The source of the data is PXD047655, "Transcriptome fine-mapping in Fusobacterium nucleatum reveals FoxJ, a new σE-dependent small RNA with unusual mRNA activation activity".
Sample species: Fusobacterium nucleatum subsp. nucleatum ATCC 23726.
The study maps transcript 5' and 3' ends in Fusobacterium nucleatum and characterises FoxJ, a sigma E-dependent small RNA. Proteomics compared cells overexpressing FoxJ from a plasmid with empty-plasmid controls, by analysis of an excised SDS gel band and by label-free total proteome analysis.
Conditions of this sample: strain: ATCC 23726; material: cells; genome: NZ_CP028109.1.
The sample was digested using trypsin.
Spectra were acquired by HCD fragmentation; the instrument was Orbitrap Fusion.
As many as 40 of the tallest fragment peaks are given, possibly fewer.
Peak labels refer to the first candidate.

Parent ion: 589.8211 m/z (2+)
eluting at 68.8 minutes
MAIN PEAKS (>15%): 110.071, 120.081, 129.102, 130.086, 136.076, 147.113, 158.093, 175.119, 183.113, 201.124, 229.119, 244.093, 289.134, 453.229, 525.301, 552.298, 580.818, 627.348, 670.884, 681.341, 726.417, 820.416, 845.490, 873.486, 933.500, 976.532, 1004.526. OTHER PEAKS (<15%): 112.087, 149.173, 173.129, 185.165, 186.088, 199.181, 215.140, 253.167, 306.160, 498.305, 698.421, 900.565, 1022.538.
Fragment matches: 175.119 (y1); 306.160 (y2); 453.229 (y3); 552.298 (y4); 681.341 (y5); 525.301 (y8++); 229.119 (b2); 498.305 (b4); 627.348 (b5); 726.417 (b6); 873.486 (b7); 1004.526 (b8); 158.093 (y1-NH3); 289.134 (y2-NH3); 820.416 (y6-NH3); 933.500 (y7-NH3); 201.124 (a2); 698.421 (a6); 845.490 (a7); 976.532 (a8); 580.818 (parent-H2O++); 112.087 (R-NH3 immonium); 120.081 (F immonium)
Sequence: EVIREVFMR, firm, 99%
Mass error: -0.1 ppm
Explained intensity: 71%
Backbone bonds with an ion: 7 of 8
Residues the ladder does not order: I3-R4